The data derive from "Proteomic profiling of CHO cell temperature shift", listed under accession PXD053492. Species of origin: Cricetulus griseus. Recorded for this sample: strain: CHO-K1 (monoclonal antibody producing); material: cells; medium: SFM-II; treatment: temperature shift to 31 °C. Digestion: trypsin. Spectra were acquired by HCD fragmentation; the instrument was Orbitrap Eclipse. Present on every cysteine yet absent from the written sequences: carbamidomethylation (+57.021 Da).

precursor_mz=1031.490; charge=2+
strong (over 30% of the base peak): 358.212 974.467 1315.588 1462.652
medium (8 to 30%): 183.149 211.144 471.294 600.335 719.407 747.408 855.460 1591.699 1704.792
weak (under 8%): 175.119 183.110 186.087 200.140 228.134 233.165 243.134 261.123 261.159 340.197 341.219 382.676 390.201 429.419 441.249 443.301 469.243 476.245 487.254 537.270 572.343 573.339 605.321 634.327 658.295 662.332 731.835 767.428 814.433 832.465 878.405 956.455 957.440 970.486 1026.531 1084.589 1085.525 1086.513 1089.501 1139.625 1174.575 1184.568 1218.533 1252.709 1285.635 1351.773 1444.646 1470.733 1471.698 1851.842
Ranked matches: {"PLFLEFPEDPNTWSVDR": "99%"}
Modifications: none
Chemical formula: C96H136N22O29
Matched intensity: 79%
Precursor neutral mass: 2060.965 Da
Residues whose order the peaks leave open: P1-L2, P10-T12, S14-D16
Marked peaks:
175.119,y1+
183.149,a2+
211.144,b2+
233.165,LF-CO internal
243.134,LE internal
261.159,LF internal
340.197,b3-H2O+
358.212,b3+
390.201,FLE internal
443.301,a4+
471.294,b4+
476.245,y4+
487.254,LEFP internal
537.270,FLEF internal
572.343,a5+
600.335,b5+
658.295,y11++
662.332,y5+
719.407,a6+
731.835,y12++
747.408,b6+
956.455,y8-H2O+
957.440,y8-NH3+
974.467,y8+
1089.501,y9+
1218.533,y10+
1315.588,y11+
1444.646,y12-H2O+
1462.652,y12+
1591.699,y13+
1704.792,y14+
1851.842,y15+